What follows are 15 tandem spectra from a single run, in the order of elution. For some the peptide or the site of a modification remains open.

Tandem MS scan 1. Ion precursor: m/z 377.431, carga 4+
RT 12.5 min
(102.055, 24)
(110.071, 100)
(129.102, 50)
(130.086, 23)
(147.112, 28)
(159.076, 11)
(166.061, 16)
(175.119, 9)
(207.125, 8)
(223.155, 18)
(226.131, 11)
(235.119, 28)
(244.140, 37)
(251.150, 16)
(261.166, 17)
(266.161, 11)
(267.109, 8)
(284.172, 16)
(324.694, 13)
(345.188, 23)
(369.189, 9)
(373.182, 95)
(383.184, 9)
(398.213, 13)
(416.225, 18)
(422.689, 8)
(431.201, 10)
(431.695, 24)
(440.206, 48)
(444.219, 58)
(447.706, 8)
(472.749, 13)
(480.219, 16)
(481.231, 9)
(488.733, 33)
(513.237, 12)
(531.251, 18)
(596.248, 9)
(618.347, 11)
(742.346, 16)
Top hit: RSEASPHENTNHK (99%)
Calculated mass: 1505.6971 Da
Bond coverage: 10 of 12
Protein: Palmdelphin (PALMD, Q9NP74)
Peak labels: Imm-E 102.06, Imm-H 110.07, y1-H2O 129.10, y1-NH3 130.09, y1 147.11, int. AS 159.08, int. PH-CO 207.13, b2-H2O 226.13, int. PH 235.12, b2 244.14, y2-H2O 266.16, int. HE 267.11, y2 284.17, a3 345.19, b3 373.18, b7 2+ 383.18, y3 398.21, a4 416.23, y7-H2O 2+ 431.20, y7-NH3 2+ 431.70, y7 2+ 440.21, b4 444.22, b8 2+ 447.71, y8-NH3 2+ 480.22, y8 2+ 488.73, b5-H2O 513.24, b5 531.25, y6 742.35

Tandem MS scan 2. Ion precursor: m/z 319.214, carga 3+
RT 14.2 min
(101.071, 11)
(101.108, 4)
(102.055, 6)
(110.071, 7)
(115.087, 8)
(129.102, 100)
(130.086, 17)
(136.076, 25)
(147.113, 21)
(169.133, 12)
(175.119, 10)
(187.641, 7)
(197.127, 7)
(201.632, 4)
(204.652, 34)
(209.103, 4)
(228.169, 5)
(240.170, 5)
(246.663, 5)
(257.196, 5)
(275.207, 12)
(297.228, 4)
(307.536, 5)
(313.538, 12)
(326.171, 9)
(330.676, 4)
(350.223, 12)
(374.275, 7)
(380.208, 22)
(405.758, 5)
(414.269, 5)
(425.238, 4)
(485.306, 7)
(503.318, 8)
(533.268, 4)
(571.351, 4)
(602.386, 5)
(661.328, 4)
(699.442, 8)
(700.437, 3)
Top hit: KKPVEVKK (99%)
Calculated mass: 954.6226 Da
Bond coverage: 7 of 7
Protein: FACT complex subunit SSRP1 (SSRP1, Q08945)
Peak labels: a1 101.11, Imm-E 102.06, b2 2+ 129.10, y1-NH3 130.09, y1 147.11, int. PV-CO 169.13, y3 2+ 187.64, int. PV 197.13, int. VK 228.17, b2-NH3 240.17, b2 257.20, y2 275.21, parent-NH3 3+ 313.54, int. PVE 326.17, y6 2+ 350.22, y3 374.28, y7-NH3 2+ 405.76, y7 2+ 414.27, int. PVEV 425.24, y4-H2O 485.31, y4 503.32, y5 602.39, y6 699.44

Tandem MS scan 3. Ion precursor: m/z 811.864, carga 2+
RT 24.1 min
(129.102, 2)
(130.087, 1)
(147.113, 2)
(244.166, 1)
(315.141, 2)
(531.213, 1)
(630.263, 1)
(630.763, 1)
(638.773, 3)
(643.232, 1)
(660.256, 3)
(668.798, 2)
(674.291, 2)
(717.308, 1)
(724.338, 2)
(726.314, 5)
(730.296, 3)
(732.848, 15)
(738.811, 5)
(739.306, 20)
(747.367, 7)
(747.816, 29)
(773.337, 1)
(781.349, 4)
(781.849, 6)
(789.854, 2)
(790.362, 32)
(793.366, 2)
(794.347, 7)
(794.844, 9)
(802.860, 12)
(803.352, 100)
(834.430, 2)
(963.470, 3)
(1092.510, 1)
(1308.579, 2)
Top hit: [Carbamyl]-DRSEEERTTEAEK (99%)
Calculated mass: 1621.7180 Da
Bond coverage: 8 of 12
Protein: Moesin (MSN, P26038)
Peak labels: y1-H2O 129.10, y1-NH3 130.09, y1 147.11, b2 315.14, b4 531.21, b10-NH3 2+ 630.26, b10-NH3 2+ 13C 630.76, b10 2+ 638.77, b5-NH3 643.23, b5 660.26, b11 2+ 674.29, y12-NH3 2+ 724.34, b12-NH3 2+ 730.30, y12 2+ 732.85, b12 2+ 738.81, parent-H2O 2+ 802.86, parent-NH3 2+ 803.35, y7 834.43, y8 963.47, y9 1092.51, y11 1308.58

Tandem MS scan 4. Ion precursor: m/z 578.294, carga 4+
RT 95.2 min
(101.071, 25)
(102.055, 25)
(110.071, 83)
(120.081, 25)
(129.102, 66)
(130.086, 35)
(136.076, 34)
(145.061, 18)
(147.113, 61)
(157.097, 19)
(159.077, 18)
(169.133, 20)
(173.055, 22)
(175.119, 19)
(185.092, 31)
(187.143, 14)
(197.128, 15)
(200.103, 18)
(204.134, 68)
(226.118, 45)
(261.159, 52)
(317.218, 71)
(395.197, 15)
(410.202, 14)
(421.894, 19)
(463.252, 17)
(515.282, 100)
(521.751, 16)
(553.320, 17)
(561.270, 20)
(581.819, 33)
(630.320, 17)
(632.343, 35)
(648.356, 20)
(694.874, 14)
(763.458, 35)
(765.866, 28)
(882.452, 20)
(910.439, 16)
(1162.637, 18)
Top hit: [Carbamyl]-EQDQRPLHPVANPHAEISTK (90%)
Calculated mass: 2309.1513 Da
Bond coverage: 5 of 19
Protein: Cell growth-regulating nucleolar protein (LYAR, Q9NX58)
Peak labels: Imm-Q 101.07, Imm-E 102.06, Imm-H 110.07, y1-H2O 129.10, y1-NH3 130.09, a1 145.06, y1 147.11, b1 173.06, y12 3+ 421.89, y12 2+ 632.34, y6 648.36, b7 910.44

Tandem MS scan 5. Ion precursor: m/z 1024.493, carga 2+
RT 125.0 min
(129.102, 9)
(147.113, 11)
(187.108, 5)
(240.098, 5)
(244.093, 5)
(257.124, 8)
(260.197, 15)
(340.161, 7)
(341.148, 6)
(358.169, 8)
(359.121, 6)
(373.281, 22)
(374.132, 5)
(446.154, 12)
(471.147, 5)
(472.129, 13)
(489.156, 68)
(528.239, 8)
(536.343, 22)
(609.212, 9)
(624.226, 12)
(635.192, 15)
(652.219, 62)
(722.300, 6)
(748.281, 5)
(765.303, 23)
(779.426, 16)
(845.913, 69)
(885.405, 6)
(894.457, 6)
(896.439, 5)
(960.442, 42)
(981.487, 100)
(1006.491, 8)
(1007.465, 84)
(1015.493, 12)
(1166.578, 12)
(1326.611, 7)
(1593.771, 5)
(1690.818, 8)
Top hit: QQTPPGLC[Carbamidomethyl]PLAGNSVHEDK (90%)
Calculated mass: 2046.9793 Da
Bond coverage: 8 of 18
Protein: Oligoribonuclease, mitochondrial (REXO2, Q9Y3B8)
Peak labels: y1-H2O 129.10, y1 147.11, b2-NH3 240.10, b2 257.12, b3-H2O 340.16, b3-NH3 341.15, b3 358.17, y4 528.24, y16 2+ 845.91, y8 885.41, y17 2+ 896.44, parent-H2O 2+ 1015.49, y11 1166.58, y12 1326.61, y15 1593.77, y16 1690.82

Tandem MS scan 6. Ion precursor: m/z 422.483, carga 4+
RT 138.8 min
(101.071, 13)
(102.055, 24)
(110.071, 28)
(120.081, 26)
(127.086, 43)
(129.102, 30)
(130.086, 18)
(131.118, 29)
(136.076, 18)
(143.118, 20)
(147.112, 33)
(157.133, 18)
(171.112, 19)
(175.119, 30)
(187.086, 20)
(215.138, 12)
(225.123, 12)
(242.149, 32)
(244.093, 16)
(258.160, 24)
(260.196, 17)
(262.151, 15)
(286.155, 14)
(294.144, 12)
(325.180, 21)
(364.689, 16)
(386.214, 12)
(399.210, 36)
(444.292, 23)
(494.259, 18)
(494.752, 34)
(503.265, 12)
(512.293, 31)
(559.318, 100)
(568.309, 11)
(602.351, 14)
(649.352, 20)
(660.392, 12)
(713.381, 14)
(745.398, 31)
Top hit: LQPTAGLQDLHIHSR at M+1 (90%)
Calculated mass: 1684.9009 Da
Bond coverage: 8 of 14
Protein: Adhesion G-protein coupled receptor G1 (ADGRG1, Q9Y653)
Peak labels: Imm-Q 101.07, Imm-H 110.07, y1 175.12, b2-NH3 225.12, b2 242.15, y2 262.15, y5 2+ 325.18, y3 399.21, b5-NH3 494.26, y8-NH3 2+ 494.75, y8 2+ 503.27, y4 512.29, b6 568.31, y5 649.35

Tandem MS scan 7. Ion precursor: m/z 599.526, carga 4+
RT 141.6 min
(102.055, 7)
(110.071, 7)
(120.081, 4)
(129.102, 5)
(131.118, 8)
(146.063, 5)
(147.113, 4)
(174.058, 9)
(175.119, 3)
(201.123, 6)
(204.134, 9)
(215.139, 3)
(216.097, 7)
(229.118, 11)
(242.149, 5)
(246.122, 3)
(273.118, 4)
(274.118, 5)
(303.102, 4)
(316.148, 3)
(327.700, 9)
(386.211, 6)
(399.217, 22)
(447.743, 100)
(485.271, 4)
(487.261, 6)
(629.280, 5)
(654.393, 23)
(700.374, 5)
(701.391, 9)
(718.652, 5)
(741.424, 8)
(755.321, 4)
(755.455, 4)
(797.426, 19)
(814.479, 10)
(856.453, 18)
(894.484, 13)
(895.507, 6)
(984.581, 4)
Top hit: LQNGDLDHMIPQHC[Carbamidomethyl]SSELDGK at M+1 (60%); or something else (40%)
Peak labels: Imm-E 102.06, Imm-H 110.07, y1-H2O 129.10, y1 147.11, y2 204.13, b2 242.15, y6-NH3 2+ 316.15, y11 2+ 629.28

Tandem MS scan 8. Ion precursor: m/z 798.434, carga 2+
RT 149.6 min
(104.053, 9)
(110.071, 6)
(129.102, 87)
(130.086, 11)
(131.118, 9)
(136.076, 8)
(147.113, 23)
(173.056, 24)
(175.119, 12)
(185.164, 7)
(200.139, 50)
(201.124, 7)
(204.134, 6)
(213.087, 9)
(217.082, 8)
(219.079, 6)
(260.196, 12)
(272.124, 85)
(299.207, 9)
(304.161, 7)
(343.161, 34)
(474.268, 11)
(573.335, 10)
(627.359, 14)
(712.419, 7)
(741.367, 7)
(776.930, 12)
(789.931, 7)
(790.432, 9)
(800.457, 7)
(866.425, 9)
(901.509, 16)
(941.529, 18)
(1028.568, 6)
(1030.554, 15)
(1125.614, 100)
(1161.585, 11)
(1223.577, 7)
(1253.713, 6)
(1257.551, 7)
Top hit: [Carbamyl]-EVAKPSPGEGEVLLK (99%)
Calculated mass: 1594.8566 Da
Bond coverage: 8 of 14
Protein: Quinone oxidoreductase PIG3 (TP53I3, Q53FA7)
Peak labels: y1-H2O 129.10, y1-NH3 130.09, y1 147.11, b1 173.06, int. AK 200.14, y2 260.20, b2 272.12, int. VAK 299.21, b3 343.16, y12 2+ 627.36, y9 941.53, y10 1028.57, y11 1125.61, y12 1253.71

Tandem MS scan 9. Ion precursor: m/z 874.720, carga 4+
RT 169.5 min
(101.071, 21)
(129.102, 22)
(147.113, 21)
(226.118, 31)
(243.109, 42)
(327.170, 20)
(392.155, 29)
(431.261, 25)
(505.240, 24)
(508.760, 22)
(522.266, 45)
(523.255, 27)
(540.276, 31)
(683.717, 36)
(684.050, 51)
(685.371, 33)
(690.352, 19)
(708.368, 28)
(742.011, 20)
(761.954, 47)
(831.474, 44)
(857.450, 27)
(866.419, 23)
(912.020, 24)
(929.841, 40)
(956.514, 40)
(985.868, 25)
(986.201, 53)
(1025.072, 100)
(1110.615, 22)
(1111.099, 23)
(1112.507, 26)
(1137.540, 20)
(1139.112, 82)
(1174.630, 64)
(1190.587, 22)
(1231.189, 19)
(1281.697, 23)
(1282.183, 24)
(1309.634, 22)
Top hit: QNPSLPAPQTLAGGNPETAQPHAGTLPRPRPVPK at M+1 (90%)
Calculated mass: 3493.8542 Da
Bond coverage: 12 of 33
Protein: Rho GTPase-activating protein 17 (ARHGAP17, Q68EM7)
Peak labels: a1 101.07, y1-H2O 129.10, y1 147.11, int. PQ 226.12, b2 243.11, b5-H2O 522.27, b5-NH3 523.26, b5 540.28, y19 3+ 683.72, y19 3+ 13C 684.05, b7-H2O 690.35, b7 708.37, y14 2+ 761.95, y17 2+ 912.02, y27 3+ 929.84, y29 3+ 985.87, y29 3+ 13C 986.20, y19 2+ 1025.07, y21 2+ 1110.62, y22 2+ 1139.11, y23 2+ 1174.63, y24 2+ 1231.19, y25 2+ 1281.70

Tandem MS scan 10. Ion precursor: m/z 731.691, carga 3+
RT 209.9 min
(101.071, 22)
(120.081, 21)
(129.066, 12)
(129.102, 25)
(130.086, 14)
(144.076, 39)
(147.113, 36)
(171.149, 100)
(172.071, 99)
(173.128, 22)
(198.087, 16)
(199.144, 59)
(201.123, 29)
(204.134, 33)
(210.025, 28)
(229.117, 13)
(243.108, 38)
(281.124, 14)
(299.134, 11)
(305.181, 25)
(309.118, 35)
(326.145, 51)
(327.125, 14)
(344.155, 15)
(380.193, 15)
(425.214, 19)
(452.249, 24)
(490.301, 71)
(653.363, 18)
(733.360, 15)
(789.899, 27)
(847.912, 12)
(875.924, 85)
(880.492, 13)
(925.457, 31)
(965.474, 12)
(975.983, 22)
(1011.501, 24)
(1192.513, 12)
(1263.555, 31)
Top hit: [Carbamyl]-QATVGDINTERPGMLDFTGK (99%)
Calculated mass: 2192.0532 Da
Bond coverage: 11 of 19
Protein: Acyl-CoA-binding protein (DBI, P07108)
Peak labels: Imm-Q 101.07, Imm-F 120.08, y1-H2O 129.10, y1-NH3 130.09, a1 144.08, y1 147.11, b1 172.07, int. TV-CO 173.13, int. TV 201.12, y2 204.13, int. DI 229.12, b2 243.11, y3 305.18, b3-H2O 326.15, b3 344.16, b4-H2O 425.21, y4 452.25, y13 2+ 733.36, y14 2+ 789.90, y16 2+ 875.92, y17 2+ 925.46, y9 965.47, y18 2+ 975.98, y19 2+ 1011.50

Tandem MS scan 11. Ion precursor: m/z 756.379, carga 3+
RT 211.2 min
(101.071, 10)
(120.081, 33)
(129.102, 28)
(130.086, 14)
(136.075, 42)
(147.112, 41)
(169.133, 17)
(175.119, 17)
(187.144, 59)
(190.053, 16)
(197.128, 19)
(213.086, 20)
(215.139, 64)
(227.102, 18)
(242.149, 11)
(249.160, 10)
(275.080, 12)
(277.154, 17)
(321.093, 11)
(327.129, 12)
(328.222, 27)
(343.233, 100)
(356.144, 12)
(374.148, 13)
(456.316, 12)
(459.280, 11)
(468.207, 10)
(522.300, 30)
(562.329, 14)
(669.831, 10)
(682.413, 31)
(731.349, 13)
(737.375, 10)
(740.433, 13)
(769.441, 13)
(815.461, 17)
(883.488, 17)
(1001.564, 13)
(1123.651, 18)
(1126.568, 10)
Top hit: TLILN[Deamidated]C[Carbamidomethyl]VNPDNENSPEIPVK (50%); or TLILNC[Carbamidomethyl]VN[Deamidated]PDNENSPEIPVK (45%)
The peaks do not settle the modification site.
Protein: Plexin-A2 (PLXNA2, O75051)
Peak labels, taking the likeliest candidate: y1-H2O 129.10, y1-NH3 130.09, y1 147.11, a2 187.14, b2-H2O 197.13, int. PD 213.09, b2 215.14, int. PE 227.10, int. NPD 327.13, b3 328.22, y3 343.23, int. C[Carbamidomethyl]VN 374.15, y4 456.32, y12 2+ 669.83, y6 682.41, y7 769.44, y8 883.49, y10 1126.57

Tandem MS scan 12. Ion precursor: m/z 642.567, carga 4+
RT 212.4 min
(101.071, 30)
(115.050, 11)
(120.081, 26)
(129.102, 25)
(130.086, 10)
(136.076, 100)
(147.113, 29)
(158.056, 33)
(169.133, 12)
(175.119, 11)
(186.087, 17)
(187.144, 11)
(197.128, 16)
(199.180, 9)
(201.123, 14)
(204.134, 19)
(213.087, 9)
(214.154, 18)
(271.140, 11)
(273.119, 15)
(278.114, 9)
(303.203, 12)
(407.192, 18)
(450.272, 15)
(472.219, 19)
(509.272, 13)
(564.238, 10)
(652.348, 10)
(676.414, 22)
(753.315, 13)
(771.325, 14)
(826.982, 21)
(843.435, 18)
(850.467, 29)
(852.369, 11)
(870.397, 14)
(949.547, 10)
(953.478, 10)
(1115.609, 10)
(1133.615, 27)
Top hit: YGGPPPDSVYSGQQPSVGTEIFVGK at M+1 (90%)
Calculated mass: 2565.2387 Da
Bond coverage: 10 of 24
Protein: Heterogeneous nuclear ribonucleoprotein Q (SYNCRIP, O60506)
Peak labels: Imm-Q 101.07, int. GG 115.05, Imm-F 120.08, y1-H2O 129.10, y1-NH3 130.09, Imm-Y 136.08, y1 147.11, int. GQ 186.09, y2 204.13, int. PD 213.09, int. SGQ 273.12, b3 278.11, y3 303.20, int. PPPD 407.19, y4 450.27, b5 472.22, b8-H2O 753.32, b8 771.33, y8 850.47, b9 870.40, y11-H2O 1115.61, y11 1133.62

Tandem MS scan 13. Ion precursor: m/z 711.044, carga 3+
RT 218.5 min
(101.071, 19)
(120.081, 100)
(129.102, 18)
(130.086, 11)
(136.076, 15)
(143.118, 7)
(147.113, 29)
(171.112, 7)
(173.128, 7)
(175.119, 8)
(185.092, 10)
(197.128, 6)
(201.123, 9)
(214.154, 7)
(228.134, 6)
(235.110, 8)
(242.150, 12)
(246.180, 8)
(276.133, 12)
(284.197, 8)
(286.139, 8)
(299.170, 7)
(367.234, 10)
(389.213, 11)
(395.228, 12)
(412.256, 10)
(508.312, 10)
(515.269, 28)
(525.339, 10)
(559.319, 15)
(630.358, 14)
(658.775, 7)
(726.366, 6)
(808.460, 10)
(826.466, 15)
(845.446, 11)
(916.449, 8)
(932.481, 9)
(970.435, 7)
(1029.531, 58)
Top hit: QLGIIVSDFQPSSQAGLNQK at M+1 (90%)
Calculated mass: 2129.1117 Da
Bond coverage: 12 of 19
Protein: Mediator of RNA polymerase II transcription subunit 10 (MED10, Q9BTT4)
Peak labels: a1 101.07, Imm-F 120.08, y1-H2O 129.10, y1-NH3 130.09, int. LG-CO 143.12, y1 147.11, int. LG 171.11, int. PS 185.09, a2 214.15, int. LN 228.13, b2 242.15, int. FQ 276.13, int. LGI 284.20, b3 299.17, y3 389.21, b4-NH3 395.23, b4 412.26, b5-NH3 508.31, y10 2+ 515.27, b5 525.34, y5 559.32, y6 630.36, b8-H2O 808.46, b8 826.47, y8 845.45, y9 932.48, y10 1029.53

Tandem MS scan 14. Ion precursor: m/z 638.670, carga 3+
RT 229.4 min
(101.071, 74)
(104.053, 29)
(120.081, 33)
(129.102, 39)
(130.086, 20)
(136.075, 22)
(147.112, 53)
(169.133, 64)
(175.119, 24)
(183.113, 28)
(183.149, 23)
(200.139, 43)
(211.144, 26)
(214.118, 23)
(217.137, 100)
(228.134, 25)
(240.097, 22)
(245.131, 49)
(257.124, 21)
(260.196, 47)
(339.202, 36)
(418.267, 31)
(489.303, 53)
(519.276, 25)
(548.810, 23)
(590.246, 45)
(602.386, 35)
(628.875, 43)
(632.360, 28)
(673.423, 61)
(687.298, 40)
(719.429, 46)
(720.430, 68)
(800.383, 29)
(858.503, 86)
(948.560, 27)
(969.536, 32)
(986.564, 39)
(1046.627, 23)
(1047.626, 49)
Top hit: IMETDPLQQGQALASALK (99%)
Calculated mass: 1912.9928 Da
Bond coverage: 12 of 17
Protein: Guanine nucleotide-binding protein-like 3-like protein (GNL3L, Q9NVN8)
Peak labels: Imm-Q 101.07, Imm-M 104.05, y1-H2O 129.10, y1-NH3 130.09, y1 147.11, int. PL-CO 183.15, int. PL 211.14, a2 217.14, b2 245.13, int. QQ 257.12, y2 260.20, int. PLQ 339.20, y4 418.27, y5 489.30, y11-H2O 2+ 548.81, b5 590.25, y6 602.39, y7 673.42, b6 687.30, b7 800.38, y9 858.50, y10-NH3 969.54, y10 986.56

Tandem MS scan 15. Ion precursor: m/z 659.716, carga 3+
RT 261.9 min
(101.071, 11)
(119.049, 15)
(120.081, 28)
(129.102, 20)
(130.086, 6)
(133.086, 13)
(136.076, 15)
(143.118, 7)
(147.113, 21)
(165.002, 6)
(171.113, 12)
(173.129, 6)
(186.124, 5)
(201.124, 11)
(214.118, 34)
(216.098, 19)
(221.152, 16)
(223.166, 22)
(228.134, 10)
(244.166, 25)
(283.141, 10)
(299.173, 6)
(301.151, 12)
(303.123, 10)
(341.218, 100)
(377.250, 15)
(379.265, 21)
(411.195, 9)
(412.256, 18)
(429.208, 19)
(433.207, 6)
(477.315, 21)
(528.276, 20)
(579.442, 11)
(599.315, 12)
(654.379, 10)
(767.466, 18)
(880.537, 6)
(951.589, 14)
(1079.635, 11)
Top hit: [Carbamyl]-GLSQVAVTVQALLELAPPK (99%)
Calculated mass: 1976.1306 Da
Bond coverage: 13 of 18
Protein: DISP complex protein LRCH3 (LRCH3, Q96II8)
Peak labels: Imm-Q 101.07, y1-H2O 129.10, y1-NH3 130.09, y1 147.11, y3 2+ 171.11, int. LS-CO 173.13, a2 186.12, int. LS 201.12, b2 214.12, int. SQ 216.10, int. QV 228.13, y2 244.17, b3-H2O 283.14, int. QVA 299.17, b3 301.15, y3 341.22, b4-H2O 411.20, y4 412.26, b4 429.21, b5 528.28, b6 599.32, y6 654.38, y7 767.47, y9 951.59, y10 1079.64

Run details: In terms of species, the sample is from Homo sapiens. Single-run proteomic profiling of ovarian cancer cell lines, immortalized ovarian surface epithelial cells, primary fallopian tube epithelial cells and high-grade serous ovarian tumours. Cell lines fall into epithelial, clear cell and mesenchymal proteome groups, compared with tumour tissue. Recorded for this sample: material: cell line; strain: TYKNUCP. Protein digestion was performed with trypsin. Fragmentation was carried out by HCD.